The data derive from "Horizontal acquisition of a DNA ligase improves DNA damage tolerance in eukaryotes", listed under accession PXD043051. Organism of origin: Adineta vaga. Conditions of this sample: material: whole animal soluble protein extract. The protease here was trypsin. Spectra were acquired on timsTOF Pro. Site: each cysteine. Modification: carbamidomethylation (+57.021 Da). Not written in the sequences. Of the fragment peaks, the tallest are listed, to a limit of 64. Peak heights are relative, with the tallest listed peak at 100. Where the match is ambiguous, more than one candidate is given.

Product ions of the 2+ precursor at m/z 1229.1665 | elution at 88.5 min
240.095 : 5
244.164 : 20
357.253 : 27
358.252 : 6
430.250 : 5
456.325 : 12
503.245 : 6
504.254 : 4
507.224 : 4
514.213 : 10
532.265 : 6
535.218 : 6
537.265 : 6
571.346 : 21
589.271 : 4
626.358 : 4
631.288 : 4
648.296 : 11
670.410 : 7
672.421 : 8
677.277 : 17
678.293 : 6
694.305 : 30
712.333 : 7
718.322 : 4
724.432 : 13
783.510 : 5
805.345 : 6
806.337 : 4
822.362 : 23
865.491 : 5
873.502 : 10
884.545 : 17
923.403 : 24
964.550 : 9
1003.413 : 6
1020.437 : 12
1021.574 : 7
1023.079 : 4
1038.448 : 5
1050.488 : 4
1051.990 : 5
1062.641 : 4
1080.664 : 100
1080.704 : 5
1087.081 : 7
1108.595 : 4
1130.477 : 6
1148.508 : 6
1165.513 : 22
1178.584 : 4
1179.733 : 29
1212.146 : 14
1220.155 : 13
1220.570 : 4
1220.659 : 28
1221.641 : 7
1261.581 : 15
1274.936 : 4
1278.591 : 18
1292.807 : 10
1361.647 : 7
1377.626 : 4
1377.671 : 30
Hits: no confident match
Measured neutral mass: 2456.318 Da